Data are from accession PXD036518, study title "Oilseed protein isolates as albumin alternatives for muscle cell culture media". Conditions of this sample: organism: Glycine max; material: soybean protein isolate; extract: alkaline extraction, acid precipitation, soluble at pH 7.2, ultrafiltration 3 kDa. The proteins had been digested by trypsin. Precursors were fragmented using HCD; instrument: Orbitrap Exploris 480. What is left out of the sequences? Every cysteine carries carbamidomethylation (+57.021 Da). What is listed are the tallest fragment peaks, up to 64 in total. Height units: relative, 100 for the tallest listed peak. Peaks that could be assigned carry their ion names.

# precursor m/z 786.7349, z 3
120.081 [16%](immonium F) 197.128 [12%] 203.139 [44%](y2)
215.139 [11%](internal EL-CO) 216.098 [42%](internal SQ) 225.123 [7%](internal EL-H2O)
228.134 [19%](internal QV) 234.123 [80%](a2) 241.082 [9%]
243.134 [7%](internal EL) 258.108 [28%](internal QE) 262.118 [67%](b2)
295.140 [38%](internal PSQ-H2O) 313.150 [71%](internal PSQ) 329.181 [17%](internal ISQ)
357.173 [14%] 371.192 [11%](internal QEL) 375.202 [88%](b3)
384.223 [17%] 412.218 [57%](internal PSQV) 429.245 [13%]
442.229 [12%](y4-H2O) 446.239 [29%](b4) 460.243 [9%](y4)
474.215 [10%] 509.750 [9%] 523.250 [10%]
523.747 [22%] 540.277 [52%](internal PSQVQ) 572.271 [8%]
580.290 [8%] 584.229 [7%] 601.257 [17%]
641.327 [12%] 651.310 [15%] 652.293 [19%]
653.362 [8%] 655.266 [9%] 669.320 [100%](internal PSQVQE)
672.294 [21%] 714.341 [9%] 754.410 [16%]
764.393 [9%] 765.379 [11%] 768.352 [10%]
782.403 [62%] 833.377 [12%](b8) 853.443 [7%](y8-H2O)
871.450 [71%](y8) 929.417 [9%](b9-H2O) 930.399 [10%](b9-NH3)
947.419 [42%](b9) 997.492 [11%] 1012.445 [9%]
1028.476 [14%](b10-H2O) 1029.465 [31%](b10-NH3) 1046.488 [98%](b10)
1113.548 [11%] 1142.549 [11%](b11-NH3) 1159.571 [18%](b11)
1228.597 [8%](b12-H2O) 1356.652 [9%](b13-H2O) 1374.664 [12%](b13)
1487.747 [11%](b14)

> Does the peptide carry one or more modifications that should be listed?
The answer is no.

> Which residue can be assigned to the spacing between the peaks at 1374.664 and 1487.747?
Peak-to-peak difference 113.083; matches leucine or isoleucine (L/I), residue mass 113.084.

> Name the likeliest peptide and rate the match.
NFLAGSQDNVISQIPSQVQELA (confidence 99%)

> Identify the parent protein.
Beta-conglycinin alpha subunit 1 (CG-3, P0DO16, Glycine max), residues 537 to 558; number of other genes with the same peptide: 6.